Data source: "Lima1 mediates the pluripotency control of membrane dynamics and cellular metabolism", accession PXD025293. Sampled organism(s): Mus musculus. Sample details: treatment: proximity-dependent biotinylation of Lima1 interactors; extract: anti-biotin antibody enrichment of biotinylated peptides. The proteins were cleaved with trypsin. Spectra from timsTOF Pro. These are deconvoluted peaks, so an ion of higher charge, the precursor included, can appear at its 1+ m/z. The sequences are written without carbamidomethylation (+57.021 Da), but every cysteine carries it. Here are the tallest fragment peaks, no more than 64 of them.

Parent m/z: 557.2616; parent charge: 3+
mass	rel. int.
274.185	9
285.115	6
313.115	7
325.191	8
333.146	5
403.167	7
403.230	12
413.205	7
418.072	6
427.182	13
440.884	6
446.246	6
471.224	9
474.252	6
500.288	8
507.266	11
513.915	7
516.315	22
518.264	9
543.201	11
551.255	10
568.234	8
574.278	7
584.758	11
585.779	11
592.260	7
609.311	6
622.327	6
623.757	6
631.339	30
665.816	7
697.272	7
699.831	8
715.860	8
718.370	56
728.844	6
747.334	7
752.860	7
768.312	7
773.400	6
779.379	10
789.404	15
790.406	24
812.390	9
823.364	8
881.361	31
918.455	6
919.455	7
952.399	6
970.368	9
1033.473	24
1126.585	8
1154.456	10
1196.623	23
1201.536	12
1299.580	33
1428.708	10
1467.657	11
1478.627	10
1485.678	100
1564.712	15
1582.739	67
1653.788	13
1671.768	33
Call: SPSVEHDEASDLEVR 99%
Mods: none | Molecular formula: C68H108N20O29 | Calculated monoisotopic mass: 1668.7591 Da | Share of listed intensity explained: 54% | Backbone bonds with an ion: 13 of 14 | Protein: Smoothelin-like protein 2 (Smtnl2, Q8CI12) | Taxon: Mus musculus | Neutral mass: 1668.763 Da | Residues the ladder does not order: V14-R15
Fragment matches: 274.185 (y2), 403.230 (y3), 413.205 (PSVE internal), 516.315 (y4), 551.255 (precursor-18^3), 585.779 (y10^2), 631.339 (y5), 699.831 (y12^2), 718.370 (y6), 789.404 (y7), 881.361 (b8), 918.455 (y8), 952.399 (b9), 1033.473 (y9), 1154.456 (b11), 1299.580 (y11), 1467.657 (y13-18), 1485.678 (y13), 1564.712 (y14-18), 1582.739 (y14)